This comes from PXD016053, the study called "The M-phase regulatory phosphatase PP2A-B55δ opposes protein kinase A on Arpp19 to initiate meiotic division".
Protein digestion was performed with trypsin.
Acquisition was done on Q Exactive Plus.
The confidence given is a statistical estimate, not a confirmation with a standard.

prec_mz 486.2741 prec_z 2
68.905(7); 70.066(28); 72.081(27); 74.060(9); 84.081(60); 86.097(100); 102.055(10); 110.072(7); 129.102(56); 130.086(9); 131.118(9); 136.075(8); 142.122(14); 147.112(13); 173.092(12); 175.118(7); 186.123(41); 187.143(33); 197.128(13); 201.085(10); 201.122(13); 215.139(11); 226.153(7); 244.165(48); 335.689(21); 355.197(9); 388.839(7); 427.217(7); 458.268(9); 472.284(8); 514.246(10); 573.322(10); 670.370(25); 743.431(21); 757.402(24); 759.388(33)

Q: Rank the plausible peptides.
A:
1. LTSPTVEPK	0.99

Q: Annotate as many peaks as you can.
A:
70.066: imm(P)
72.081: imm(V)
74.060: imm(T)
84.081: imm(K-17)
86.097: imm(L/I)
102.055: imm(E)
129.102: y1-18
130.086: y1-17
147.112: y1
187.143: a2
197.128: b2-18
201.122: internal TV
215.139: b2
226.153: y2-18
244.165: y2
335.689: y6^2
355.197: y3-18
427.217: internal PTVE
472.284: y4
573.322: y5
670.370: y6
757.402: y7

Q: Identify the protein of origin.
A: DNA ligase 1 (lig1, P51892), residues 297 to 305; it is shared, with other genes numbering 1.